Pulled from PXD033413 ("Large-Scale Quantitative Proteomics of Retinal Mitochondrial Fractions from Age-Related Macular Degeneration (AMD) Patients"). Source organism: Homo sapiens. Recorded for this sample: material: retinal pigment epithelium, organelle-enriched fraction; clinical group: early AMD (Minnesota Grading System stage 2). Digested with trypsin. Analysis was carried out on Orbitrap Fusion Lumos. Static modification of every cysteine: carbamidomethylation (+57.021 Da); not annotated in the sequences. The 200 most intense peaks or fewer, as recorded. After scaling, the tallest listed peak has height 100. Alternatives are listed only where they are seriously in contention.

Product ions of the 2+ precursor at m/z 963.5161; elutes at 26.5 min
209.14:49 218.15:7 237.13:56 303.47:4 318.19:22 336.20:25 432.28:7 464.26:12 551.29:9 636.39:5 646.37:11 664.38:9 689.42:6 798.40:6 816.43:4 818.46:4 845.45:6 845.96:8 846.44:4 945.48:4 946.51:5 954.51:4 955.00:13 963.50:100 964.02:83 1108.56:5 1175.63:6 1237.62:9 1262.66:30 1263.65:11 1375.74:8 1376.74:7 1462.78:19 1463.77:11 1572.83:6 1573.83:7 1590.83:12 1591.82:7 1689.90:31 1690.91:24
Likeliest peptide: HVVQSISTQQEKETIAK (confidence 0.99)
Mods: none | Precursor error: -2.2 ppm | Explained intensity: 67% | Bonds covered: 12 of 16 | Species: Homo sapiens | Observed mass: 1925.018 Da | Order taken from the database: H1-V2, T8-Q9, K12-E13, A16-K17
Ion assignments: 237.13 (b2), 209.14 (a2), 1689.90 (y15), 1262.66 (y11), 336.20 (b3), 1690.91 (y15 iso1), 318.19 (b3-H2O), 1462.78 (y13), 955.00 (precursor-NH3(2+)), 1590.83 (y14), 464.26 (b4), 646.37 (b6-H2O), 1463.77 (y13 iso1), 664.38 (b6), 1237.62 (b11), 551.29 (b5), 1375.74 (y12), 1591.82 (y14 iso1), 218.15 (y2), 1376.74 (y12 iso1), 432.28 (y4), 1573.83 (y14-H2O iso1), 845.45 (y15(2+)), 689.42 (y6), 1175.63 (y10), 798.40 (b14(2+)), 1572.83 (y14-H2O), 1108.56 (b10), 946.51 (y8), 954.51 (precursor-H2O(2+)), 846.44 (b15-NH3(2+)), 818.46 (y7)